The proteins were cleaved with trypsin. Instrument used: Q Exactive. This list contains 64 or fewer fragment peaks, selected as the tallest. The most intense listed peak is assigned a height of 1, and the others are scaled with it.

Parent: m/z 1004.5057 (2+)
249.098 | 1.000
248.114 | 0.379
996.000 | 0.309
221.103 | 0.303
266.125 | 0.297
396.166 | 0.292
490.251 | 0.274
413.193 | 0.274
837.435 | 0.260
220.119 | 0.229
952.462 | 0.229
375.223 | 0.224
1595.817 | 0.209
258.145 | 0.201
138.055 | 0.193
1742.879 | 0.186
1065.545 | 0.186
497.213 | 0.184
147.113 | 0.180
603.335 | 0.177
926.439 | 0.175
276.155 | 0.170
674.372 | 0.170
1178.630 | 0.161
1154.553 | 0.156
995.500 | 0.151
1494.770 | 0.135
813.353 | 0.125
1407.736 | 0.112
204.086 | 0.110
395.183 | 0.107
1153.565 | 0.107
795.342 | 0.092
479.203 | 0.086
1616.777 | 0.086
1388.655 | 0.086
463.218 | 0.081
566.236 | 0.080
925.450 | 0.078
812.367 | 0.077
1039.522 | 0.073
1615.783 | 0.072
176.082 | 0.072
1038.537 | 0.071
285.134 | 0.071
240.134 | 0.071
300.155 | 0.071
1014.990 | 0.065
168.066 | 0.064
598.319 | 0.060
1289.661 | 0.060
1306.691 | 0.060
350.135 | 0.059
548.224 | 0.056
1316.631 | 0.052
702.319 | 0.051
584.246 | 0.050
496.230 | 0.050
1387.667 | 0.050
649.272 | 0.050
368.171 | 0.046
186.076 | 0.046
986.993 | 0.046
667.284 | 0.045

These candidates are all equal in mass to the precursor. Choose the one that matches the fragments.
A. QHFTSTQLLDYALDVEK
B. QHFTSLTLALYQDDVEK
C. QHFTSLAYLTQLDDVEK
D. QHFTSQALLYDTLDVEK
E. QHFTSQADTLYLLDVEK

QHFTSTQLLDYALDVEK, candidate A. Matching the b and y ions to the spectrum gives 18 for A, 10 for B, 10 for C, 11 for D and 11 for E.

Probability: 99%
Matched peaks: 147.11 y1 | 248.11 b2-H2O | 249.10 b2-NH3 | 258.15 y2-H2O | 266.13 b2 | 276.16 y2 | 285.13 internal-HF | 300.16 internal-ALD | 350.14 internal-DYA | 375.22 y3 | 395.18 b3-H2O | 396.17 b3-NH3 | 413.19 b3 | 463.22 internal-LDYA | 490.25 y4 | 496.23 b4-H2O | 497.21 b4-NH3 | 584.25 b5-NH3 | 603.34 y5 | 674.37 y6 | 702.32 b6 | 812.37 b7-H2O | 813.35 b7-NH3 | 837.44 y7 | 925.45 b8-H2O | 926.44 b8-NH3 | 952.46 y8 | 995.50 prec-H2O^2 | 996.00 prec-NH3^2 | 1038.54 b9-H2O | 1039.52 b9-NH3 | 1065.55 y9 | 1153.57 b10-H2O | 1154.55 b10-NH3 | 1178.63 y10 | 1289.66 y11-NH3 | 1306.69 y11 | 1316.63 b11-H2O | 1387.67 b12-H2O | 1388.66 b12-NH3 | 1407.74 y12 | 1494.77 y13 | 1595.82 y14 | 1615.78 b14-H2O | 1616.78 b14-H2O+i | 1742.88 y15